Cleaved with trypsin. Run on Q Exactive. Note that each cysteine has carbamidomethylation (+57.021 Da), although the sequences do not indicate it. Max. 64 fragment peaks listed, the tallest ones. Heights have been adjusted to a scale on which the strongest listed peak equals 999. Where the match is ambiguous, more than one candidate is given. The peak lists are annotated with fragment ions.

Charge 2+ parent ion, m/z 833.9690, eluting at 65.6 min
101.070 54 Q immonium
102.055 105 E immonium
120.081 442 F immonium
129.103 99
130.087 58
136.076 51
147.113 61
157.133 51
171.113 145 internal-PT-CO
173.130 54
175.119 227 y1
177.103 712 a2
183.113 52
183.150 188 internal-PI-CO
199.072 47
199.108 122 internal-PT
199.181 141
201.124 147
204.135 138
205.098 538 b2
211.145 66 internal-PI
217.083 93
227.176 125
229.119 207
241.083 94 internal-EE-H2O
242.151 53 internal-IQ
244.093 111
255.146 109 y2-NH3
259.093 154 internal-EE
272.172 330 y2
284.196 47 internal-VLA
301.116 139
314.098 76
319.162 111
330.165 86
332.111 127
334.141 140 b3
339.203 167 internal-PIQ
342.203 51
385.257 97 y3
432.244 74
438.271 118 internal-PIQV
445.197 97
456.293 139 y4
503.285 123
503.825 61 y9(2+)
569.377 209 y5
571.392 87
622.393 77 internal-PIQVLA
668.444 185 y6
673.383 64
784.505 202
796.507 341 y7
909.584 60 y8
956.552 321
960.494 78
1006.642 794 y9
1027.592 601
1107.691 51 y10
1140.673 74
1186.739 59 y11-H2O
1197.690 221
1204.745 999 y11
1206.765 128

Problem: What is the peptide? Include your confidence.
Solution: GFEEPTPIQVLAIPR - 99%
Probable co-eluting peptide: IDTDLFAESGIALDGK [z=2] - y1 147.113, y2 204.135, b2 229.119, y3 319.162, b3 330.165, y4 432.244, b4 445.197, y5 503.285